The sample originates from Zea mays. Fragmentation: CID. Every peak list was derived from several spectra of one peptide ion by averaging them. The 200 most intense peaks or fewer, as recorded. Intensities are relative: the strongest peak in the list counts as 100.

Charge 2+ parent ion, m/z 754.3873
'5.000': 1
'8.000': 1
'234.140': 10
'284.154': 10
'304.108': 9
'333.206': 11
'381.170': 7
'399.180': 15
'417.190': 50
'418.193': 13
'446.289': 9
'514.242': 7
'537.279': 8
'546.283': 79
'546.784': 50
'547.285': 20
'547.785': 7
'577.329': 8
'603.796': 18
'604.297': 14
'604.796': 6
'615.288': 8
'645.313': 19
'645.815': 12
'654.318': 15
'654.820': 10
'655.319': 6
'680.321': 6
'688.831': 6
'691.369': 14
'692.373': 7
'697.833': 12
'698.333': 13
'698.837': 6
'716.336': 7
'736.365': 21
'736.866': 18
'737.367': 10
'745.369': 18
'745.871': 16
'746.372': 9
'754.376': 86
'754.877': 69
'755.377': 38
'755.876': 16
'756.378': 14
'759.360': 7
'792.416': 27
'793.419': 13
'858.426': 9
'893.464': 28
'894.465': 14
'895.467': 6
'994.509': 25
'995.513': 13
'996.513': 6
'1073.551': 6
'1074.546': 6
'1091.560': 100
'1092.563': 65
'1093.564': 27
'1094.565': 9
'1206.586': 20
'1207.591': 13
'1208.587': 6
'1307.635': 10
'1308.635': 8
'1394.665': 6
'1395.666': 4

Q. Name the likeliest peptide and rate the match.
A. LSTDPTTTNMLVSK
Estimated probability: 99%

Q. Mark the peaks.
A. y10 = 1091.560, prec++ = 754.376, y10++ = 546.283, prec++ iso1 = 754.877, y10 iso1 = 1092.563, y10++ iso1 = 546.784, b4 = 417.190, prec++ iso2 = 755.377, y8 = 893.464, y7 = 792.416, y10 iso2 = 1093.564, y9 = 994.509, y11 = 1206.586, y10++ iso2 = 547.285, y12-H2O++ = 645.313, y11++ = 603.796, prec-H2O++ = 745.369, prec++ iso3 = 755.876, prec-H2O++ iso1 = 745.871, b4-H2O = 399.180, y12++ = 654.318, y11++ iso1 = 604.297, y6 = 691.369, y8 iso1 = 894.465, TTTN internal = 418.193, y9 iso1 = 995.513, y7 iso1 = 793.419, b7-H2O = 698.333, y11 iso1 = 1207.591, y13++ = 697.833, y12-H2O++ iso1 = 645.815, y3 = 333.206, y2 = 234.140, b3-H2O = 284.154, y12 = 1307.635, y12++ iso1 = 654.820, y4 = 446.289, y10 iso3 = 1094.565, STD internal = 304.108, prec-H2O++ iso2 = 746.372, b6 = 615.288, y12 iso1 = 1308.635, y10-H2O++ = 537.279, y5 = 577.329, b5 = 514.242, b7 = 716.336, y10++ iso3 = 547.785, y6 iso1 = 692.373, y12++ iso2 = 655.319, y11 iso2 = 1208.587, y10-H2O = 1073.551, y9 iso2 = 996.513, y13-H2O++ = 688.831, y11++ iso2 = 604.796, y8 iso2 = 895.467, y10-H2O iso1 = 1074.546, y13 = 1394.665, y13 iso1 = 1395.666

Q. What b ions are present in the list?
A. b4, b5, b6 and b7.

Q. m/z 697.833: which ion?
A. mz=697.833; ion=y13++; description=the last 13 residues (STDPTTTNMLVSK), charge 2+

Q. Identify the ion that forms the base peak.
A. The peak at m/z 1091.560 comes from y10, that is, the last 10 residues (PTTTNMLVSK), charge 1+.